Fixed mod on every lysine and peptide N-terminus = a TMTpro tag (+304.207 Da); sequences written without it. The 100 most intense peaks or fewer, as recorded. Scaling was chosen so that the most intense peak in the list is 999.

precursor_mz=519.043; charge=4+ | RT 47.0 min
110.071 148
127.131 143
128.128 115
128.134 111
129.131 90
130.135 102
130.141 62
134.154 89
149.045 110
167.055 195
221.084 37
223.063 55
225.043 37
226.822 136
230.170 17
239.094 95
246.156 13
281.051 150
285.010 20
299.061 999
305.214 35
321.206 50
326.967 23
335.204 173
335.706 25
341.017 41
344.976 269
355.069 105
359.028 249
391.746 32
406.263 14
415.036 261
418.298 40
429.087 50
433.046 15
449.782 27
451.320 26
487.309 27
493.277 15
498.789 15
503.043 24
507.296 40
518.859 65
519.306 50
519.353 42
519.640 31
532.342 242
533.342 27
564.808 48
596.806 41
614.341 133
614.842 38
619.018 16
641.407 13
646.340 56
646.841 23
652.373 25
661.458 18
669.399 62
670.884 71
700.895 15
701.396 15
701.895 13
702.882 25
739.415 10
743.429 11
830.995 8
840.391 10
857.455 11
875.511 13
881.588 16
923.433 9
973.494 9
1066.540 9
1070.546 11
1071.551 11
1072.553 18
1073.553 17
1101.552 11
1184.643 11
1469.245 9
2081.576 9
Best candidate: LNHLVDDKM[Oxidation]HAR
Match confidence: 99%
PTMs: oxidation on M9 | Elemental formula: C77[13C]14H151N23[15N]4O25S | Theoretical neutral mass: 2072.1446 Da | Intensity explained: 36% | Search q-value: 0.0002
Fragment assignments: b2 at 532.342; b3++ at 335.204; imm(H) at 110.071; reporter ion at 127.131; y8-CH4SO++ at 614.341; reporter ion at 128.128; reporter ion at 128.134; reporter ion at 130.135; reporter ion at 129.131; reporter ion at 134.154; y9-CH4SO++ at 670.884; b3 at 669.399; reporter ion at 130.141; y8++ at 646.340; y7-CH4SO++ at 564.808; y7++ at 596.806; b1 at 418.298; y8-CH4SO++ isotope at 614.842; cleaved tag at 305.214; b4++ at 391.746; b2 isotope at 533.342; y9++ at 702.882; b3-NH3 at 652.373; b3++ isotope at 335.706; p-CH4SO++++ at 503.043; y8++ isotope at 646.841; b6++ at 498.789; a3 at 641.407; y2 at 246.156

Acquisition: Proteins were cut into peptides with trypsin. MS/MS acquired on Orbitrap Fusion Lumos.